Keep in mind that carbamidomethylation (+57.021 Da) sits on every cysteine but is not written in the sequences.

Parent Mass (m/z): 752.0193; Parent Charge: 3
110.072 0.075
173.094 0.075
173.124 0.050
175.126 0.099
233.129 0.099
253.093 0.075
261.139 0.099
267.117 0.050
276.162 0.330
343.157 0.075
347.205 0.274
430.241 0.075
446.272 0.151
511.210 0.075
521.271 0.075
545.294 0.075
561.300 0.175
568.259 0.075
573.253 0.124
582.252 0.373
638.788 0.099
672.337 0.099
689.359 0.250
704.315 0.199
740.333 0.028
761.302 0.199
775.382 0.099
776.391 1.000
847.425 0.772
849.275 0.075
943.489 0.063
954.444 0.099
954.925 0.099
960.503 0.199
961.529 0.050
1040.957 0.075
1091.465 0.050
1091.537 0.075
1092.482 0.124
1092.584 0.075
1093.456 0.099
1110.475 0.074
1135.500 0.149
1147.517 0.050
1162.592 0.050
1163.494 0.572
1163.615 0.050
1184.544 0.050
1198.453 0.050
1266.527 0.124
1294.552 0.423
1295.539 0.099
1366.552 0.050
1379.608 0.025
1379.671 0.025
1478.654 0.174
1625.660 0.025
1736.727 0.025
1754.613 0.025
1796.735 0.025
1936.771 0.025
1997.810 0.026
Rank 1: ADRDESSPYAAMLASQDVATR, 0.99
Mods: none; Chemical formula: C92H148N28O36S; Matched intensity: 70%; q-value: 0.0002; Observed mass: 2253.036 Da
Peak annotations: internal AT 173.094; y2 276.162; y3 347.205; y4 446.272; b9^2 511.210; y5 561.300; b11-H2O^2 573.253; b11^2 582.252; y6-NH3 672.337; y6 689.359; b13^2 704.315; b7 761.302; y7 776.391; y8 847.425; y9-NH3 943.489; b18^2 954.444; y9 960.503; y10 1091.537; a11 1135.500; y11 1162.592; b11 1163.494; b12 1294.552; y13-NH3 1379.671; b14 1478.654

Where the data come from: Embryos from imbibed half-grains were extracted in 8 M urea, digested with Lys-C and trypsin, and SDB-XC desalted. Phosphopeptides were enriched by HAMMOC titania tips and analysed by LC-MS/MS on a TripleTOF 5600. Conditions of this sample: organism: Hordeum vulgare; strain: Golden Promise; material: embryo; extract: phosphopeptide enrichment (HAMMOC, titania). Cleavage enzyme: trypsin. Spectrometer: TripleTOF 5600.